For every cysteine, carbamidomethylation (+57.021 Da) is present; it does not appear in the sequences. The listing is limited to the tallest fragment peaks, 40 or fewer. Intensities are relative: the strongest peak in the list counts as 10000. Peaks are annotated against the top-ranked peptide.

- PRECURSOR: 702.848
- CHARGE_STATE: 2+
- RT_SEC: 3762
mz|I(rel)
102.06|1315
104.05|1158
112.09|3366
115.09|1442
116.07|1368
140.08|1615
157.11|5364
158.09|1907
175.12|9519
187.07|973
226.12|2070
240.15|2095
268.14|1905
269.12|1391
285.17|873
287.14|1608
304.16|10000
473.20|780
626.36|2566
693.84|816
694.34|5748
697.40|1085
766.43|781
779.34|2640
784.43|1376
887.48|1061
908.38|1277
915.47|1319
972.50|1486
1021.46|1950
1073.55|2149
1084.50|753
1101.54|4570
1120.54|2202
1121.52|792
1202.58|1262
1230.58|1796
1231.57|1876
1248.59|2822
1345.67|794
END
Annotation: y1 +R 175.12, y2 +E 304.16, y7 779.34, y8 +E 908.38, y9 +L 1021.46, y10 +V 1120.54, y11 +Q 1248.59, b2 +RQ 285.17, b5 +VLE 626.36, b6 +A 697.40, b7 +S 784.43, b8 +M 915.47, b9 +G 972.50, b10 +E 1101.54, b11 +E 1230.58, y1-H2O 157.11, y1-NH3 158.09, y2-NH3 287.14, y4-NH3 473.20, y11-NH3 1231.57, b2-NH3 268.14, b7-H2O 766.43, b10-NH3 1084.50, a8 887.48, a10 1073.55, a11 1202.58, p-H2O^2 693.84, p-NH3^2 694.34, GE internal 187.07, E immonium 102.06, M immonium 104.05, R-NH3 immonium 112.09
ID: RQVLEASMGEER 99%
Molecular formula: C56H97N19O21S
Monoisotopic mass: 1403.6827 Da
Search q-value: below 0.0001
Protein match: 30S ribosomal protein S1 (rpsA, A0ABR4RBB5)
Precursor neutral mass: 1403.681 Da
Residues the ladder does not order: none

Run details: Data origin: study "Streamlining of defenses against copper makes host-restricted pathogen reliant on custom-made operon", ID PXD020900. Sample organism: Bordetella bronchiseptica. Sample details: material: cells; medium: Stainer-Scholte medium. Proteins were digested with trypsin. The instrument in this experiment was Q Exactive.